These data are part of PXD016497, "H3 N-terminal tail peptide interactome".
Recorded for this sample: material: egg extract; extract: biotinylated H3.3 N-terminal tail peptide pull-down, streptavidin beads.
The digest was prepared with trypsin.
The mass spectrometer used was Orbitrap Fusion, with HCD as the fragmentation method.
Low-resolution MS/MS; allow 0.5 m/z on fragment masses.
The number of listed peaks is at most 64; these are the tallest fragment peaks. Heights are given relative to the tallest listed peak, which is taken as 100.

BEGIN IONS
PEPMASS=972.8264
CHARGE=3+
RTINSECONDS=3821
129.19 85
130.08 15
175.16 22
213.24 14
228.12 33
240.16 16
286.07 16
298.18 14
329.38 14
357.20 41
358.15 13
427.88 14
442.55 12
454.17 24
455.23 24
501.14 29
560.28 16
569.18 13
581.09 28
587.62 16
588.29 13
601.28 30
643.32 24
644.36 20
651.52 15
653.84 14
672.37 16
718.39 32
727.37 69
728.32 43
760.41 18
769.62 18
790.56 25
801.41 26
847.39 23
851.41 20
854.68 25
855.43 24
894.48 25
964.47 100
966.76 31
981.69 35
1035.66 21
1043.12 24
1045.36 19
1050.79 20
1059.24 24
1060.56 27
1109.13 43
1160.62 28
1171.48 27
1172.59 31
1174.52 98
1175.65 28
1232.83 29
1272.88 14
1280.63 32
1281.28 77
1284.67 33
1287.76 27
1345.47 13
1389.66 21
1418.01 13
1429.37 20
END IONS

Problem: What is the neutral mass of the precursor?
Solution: From (m/z − 1.00728) × 3 we get 2915.457 Da.

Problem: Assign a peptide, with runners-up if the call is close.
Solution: VKEPFVQEATSTSDILNAMKPEPAADK
Assignment confidence: 0.99

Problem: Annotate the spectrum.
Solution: y5 (501.14), y7 (727.37), y8 (855.43), y11 (1171.48), y12 (1284.67), y16^2 (851.41), y17^2 (894.48), y20^2 (1045.36), y21^2 (1109.13), y24^2 (1280.63), y25^2 (1345.47), b2 (228.12), b3 (357.20), b4 (454.17), b5 (601.28), b14^2 (760.41), a6 (672.37), parent-H2O^3 (966.76), b3 isotope (358.15)